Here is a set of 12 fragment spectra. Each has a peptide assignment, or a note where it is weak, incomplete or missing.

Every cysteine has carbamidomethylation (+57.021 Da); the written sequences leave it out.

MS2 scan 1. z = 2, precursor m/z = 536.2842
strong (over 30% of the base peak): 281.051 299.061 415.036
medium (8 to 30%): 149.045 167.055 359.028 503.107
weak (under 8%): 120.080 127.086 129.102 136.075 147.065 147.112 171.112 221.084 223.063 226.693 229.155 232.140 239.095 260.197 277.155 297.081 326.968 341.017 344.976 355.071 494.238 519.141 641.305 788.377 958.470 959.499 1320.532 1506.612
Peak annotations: [(232.14, "y2 +GR"), (494.24, "y4 +FD"), (641.31, "y5 +F"), (788.38, "y6 +F"), (958.47, "y8 +GL"), (171.11, "b2 +IG"), (120.08, "imm F")]
What it could be:
1. IGLFFFDGR (probable, 90%)
Elemental formula: C53H74N12O12
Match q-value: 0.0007

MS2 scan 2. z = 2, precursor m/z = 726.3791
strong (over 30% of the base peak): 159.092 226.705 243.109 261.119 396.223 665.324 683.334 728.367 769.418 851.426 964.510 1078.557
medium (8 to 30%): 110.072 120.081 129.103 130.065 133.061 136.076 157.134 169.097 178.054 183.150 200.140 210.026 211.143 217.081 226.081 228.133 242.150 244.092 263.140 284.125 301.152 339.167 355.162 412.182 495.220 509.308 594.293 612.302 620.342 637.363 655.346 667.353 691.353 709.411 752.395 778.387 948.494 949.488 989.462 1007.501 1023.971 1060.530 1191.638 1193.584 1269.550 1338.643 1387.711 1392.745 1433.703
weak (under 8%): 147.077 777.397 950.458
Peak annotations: [(133.06, "y1 +N"), (261.12, "y2 +Q"), (769.42, "y7"), (169.10, "b2 +AP"), (355.16, "b4 +GE"), (683.33, "b7 +QTV"), (851.43, "b9 +PA"), (964.51, "b10 +L"), (1078.56, "b11 +N"), (1191.64, "b12 +L"), (243.11, "y2-H2O"), (244.09, "y2-NH3"), (655.35, "y6-NH3"), (752.40, "y7-NH3"), (665.32, "b7-H2O"), (1060.53, "b11-H2O"), (284.13, "internal PGE"), (396.22, "internal PALN"), (412.18, "internal PGEQ"), (509.31, "internal PALNL"), (612.30, "internal PGEQTV"), (637.36, "internal PALNLQ")]
What it could be:
1. APGEQTVPALNLQN (confident, 99%)
Elemental formula: C62H102N18O22
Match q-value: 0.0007

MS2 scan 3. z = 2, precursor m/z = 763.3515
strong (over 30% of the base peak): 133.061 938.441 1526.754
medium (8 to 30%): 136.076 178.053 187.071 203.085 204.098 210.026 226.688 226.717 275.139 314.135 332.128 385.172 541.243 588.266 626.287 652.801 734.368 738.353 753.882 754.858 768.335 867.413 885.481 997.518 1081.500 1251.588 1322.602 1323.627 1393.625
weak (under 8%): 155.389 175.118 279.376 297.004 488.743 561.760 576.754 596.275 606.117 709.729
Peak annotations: [(133.06, "y1 +N"), (204.10, "y2 +A"), (275.14, "y3 +A"), (588.27, "y6 +PSE"), (1081.50, "y11"), (541.24, "y11++"), (1323.63, "y13 +EI"), (203.09, "b2 +MA"), (332.13, "b3 +E"), (768.34, "b7"), (867.41, "b8 +V"), (938.44, "b9 +A"), (561.76, "b11++ +PS"), (1251.59, "b12 +E"), (626.29, "b12++"), (1322.60, "b13 +A"), (1393.63, "b14 +A"), (187.07, "y2-NH3"), (652.80, "b13-H2O++"), (314.14, "internal PSE"), (385.17, "internal APSE")]
What it could be:
1. MAEIGEHVAPSEAAN (confident, 99%)
Elemental formula: C63H100N18O24S
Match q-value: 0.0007

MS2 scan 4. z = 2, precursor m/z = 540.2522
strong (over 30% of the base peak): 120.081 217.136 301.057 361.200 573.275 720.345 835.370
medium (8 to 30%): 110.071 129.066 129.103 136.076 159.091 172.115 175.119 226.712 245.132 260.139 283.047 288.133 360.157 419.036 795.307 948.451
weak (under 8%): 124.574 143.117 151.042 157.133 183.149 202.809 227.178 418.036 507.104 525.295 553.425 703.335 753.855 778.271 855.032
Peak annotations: [(175.12, "y1 +R"), (361.20, "y2 +W"), (573.28, "y4 +PD"), (720.35, "y5 +F"), (835.37, "y6 +D"), (948.45, "y7 +L"), (245.13, "b2 +ML"), (360.16, "b3 +D"), (217.14, "a2"), (120.08, "imm F"), (159.09, "imm W")]
What it could be:
1. MLDFPDWR (confident, 99%)
Elemental formula: C50H70N12O13S
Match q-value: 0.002

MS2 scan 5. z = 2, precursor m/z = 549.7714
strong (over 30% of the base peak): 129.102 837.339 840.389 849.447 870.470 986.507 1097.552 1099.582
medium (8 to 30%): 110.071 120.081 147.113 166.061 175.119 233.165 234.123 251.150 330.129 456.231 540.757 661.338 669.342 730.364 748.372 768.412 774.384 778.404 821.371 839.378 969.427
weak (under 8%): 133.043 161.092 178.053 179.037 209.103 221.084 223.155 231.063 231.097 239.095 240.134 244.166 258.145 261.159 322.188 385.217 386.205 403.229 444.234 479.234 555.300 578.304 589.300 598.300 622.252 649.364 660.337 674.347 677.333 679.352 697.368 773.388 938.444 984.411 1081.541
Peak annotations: [(161.09, "y2 +AA"), (748.37, "y7"), (209.10, "b2 +AH"), (479.23, "b5 +AAQ"), (578.30, "b6 +V"), (679.35, "b7 +T"), (839.38, "b8 +C"), (938.44, "b9 +V"), (730.36, "y7-H2O"), (661.34, "b7-H2O"), (821.37, "b8-H2O"), (110.07, "imm H"), (133.04, "imm C(cam)")]
What it could be:
1. AHAAQVTCVAA (probable, 90%)
Elemental formula: C45H75N15O15S
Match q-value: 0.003

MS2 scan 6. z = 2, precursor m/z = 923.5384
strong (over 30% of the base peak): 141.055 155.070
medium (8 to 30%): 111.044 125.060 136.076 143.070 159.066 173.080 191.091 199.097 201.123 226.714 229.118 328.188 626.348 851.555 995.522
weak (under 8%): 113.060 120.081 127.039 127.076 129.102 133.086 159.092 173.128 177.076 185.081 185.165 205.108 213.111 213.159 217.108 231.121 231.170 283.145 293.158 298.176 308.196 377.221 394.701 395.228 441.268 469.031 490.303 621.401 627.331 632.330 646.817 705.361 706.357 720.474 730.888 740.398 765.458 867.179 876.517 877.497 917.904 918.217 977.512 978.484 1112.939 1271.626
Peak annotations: [(231.17, "y2 +VL"), (851.56, "y8"), (229.12, "b2 +DI"), (328.19, "b3 +V"), (441.27, "b4 +I"), (626.35, "b6 +NA"), (740.40, "b7 +N"), (995.52, "b10 +PAS"), (213.16, "y2-H2O"), (977.51, "b10-H2O"), (978.48, "b10-NH3"), (201.12, "a2")]
What it could be:
1. DIVINANPASPPLSLLVL (probable, 90%)
Elemental formula: C85H144N20O25
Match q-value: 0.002

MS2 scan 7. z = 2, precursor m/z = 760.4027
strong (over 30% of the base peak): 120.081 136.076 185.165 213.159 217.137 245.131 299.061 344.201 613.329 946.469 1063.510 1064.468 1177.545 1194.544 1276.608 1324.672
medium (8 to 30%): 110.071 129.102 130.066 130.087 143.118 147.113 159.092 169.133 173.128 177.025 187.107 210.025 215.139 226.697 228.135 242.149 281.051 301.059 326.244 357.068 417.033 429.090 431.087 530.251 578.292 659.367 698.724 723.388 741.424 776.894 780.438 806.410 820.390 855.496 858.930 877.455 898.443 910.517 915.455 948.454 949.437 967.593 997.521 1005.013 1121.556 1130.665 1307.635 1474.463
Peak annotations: [(147.11, "y1 +K"), (578.29, "y5"), (806.41, "y7 +LD"), (877.46, "y8 +A"), (1063.51, "y10 +GE"), (1194.54, "y11 +M"), (1307.64, "y12 +I"), (213.16, "b2 +VL"), (326.24, "b3 +I"), (129.10, "y1-H2O"), (130.09, "y1-NH3"), (1177.55, "y11-NH3"), (185.17, "a2")]
What it could be:
1. VLIMGEALDLGTCK (probable, 90%)
Elemental formula: C65H114N16O21S2
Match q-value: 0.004

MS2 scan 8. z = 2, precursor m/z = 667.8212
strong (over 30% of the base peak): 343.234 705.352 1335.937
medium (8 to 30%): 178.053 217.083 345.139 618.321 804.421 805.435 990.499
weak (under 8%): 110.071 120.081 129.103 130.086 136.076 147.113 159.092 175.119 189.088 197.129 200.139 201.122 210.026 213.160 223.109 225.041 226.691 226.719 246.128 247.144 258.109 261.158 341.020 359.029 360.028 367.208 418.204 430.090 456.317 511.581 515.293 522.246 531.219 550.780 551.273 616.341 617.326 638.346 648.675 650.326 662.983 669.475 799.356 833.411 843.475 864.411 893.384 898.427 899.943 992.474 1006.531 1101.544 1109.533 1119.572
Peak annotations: [(175.12, "y1 +R"), (418.20, "y3 +NE"), (618.32, "y5 +SL"), (705.35, "y6 +S"), (804.42, "y7 +V"), (990.50, "y8 +W"), (217.08, "b2 +SE"), (345.14, "b3 +Q"), (531.22, "b4 +W"), (1101.54, "y9-NH3"), (550.78, "y9-H2O++"), (551.27, "y9-NH3++"), (189.09, "a2"), (159.09, "imm W")]
What it could be:
1. SEQWVSSLNER (confident, 99%)
Elemental formula: C56H87N17O21
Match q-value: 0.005

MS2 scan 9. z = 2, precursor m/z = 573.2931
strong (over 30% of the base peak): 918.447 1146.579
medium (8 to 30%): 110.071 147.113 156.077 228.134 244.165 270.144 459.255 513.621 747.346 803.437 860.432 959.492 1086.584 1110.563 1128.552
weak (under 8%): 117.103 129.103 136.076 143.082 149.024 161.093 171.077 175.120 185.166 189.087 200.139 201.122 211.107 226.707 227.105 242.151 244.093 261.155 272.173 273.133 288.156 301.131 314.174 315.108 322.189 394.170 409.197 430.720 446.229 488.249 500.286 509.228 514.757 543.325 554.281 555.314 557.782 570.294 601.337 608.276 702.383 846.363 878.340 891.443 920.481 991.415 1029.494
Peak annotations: [(175.12, "y1 +R"), (272.17, "y2 +P"), (488.25, "y4 +SE"), (601.34, "y5 +L"), (702.38, "y6 +T"), (803.44, "y7 +T"), (918.45, "y8 +D"), (228.13, "b2 +VQ"), (1029.49, "y9-NH3"), (514.76, "y9-H2O++"), (211.11, "b2-NH3"), (200.14, "a2")]
What it could be:
1. VQDTTLSEPR (confident, 99%)
Elemental formula: C47H80N14O19
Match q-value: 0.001

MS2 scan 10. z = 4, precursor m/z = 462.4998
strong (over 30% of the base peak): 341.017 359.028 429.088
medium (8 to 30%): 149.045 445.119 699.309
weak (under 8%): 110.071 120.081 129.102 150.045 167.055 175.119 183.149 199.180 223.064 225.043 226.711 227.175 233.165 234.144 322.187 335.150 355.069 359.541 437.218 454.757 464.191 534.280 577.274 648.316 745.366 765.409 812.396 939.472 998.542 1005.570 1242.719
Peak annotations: [(175.12, "y1 +R"), (335.15, "y2 +C"), (464.19, "y3 +E"), (577.27, "y4 +L"), (648.32, "y5 +A"), (745.37, "y6 +P"), (939.47, "y8 +PP"), (534.28, "b4"), (454.76, "b7++ +VFK"), (1005.57, "b8 +P"), (183.15, "a2"), (110.07, "imm H"), (120.08, "imm F")]
What it could be:
1. PLWHVFKPPPALECR (probable, 90%)
Elemental formula: C88H131N23O19S
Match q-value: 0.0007

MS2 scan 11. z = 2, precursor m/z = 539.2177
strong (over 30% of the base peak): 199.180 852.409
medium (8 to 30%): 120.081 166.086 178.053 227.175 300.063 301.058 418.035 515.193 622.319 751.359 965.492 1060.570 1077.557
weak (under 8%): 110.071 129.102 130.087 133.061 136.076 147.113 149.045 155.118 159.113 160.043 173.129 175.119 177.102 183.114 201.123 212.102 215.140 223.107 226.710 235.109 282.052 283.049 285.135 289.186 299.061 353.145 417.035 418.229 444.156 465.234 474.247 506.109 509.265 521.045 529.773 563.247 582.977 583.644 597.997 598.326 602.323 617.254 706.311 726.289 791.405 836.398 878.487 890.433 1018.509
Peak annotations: [(166.09, "y1 +F"), (223.11, "y2 +G"), (563.25, "y5 +PNE"), (444.16, "b4"), (515.19, "b5 +A"), (726.29, "b7 +PN"), (617.25, "y6-NH3"), (120.08, "imm F")]
What it could be:
1. DPCAAPNEGF (likely, 80%)

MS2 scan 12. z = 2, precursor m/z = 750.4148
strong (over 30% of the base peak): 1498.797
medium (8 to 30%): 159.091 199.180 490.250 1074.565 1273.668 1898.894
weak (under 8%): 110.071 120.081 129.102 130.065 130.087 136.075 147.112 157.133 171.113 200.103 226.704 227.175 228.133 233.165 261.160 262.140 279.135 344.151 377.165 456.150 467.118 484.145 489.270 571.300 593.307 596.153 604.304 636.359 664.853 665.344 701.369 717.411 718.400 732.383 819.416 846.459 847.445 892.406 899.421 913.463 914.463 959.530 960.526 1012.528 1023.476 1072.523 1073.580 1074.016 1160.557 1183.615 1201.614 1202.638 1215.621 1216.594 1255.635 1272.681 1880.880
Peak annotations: [(147.11, "y1 +K"), (718.40, "y6"), (847.45, "y7 +E"), (960.53, "y8 +L"), (1074.57, "y9 +N"), (1202.64, "y10 +Q"), (1273.67, "y11 +A"), (227.18, "b2 +LI"), (129.10, "y1-H2O"), (130.09, "y1-NH3"), (701.37, "y6-NH3"), (593.31, "y10-NH3++"), (1255.64, "y11-H2O"), (636.36, "b6-NH3"), (199.18, "a2")]
What it could be:
1. LIAQNLELN[+0.9840]ETIK (likely, 70%)
2. LIAQN[+0.9840]LELNETIK (unlikely, 5%)

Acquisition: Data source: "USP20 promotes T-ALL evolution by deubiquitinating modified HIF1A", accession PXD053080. The sample was prepared from Homo sapiens. Proteins were proteolysed with trypsin. The spectra were recorded on Orbitrap Exploris 480. Fragment m/z values are singly charged equivalents where a charge could be assigned, and as recorded otherwise.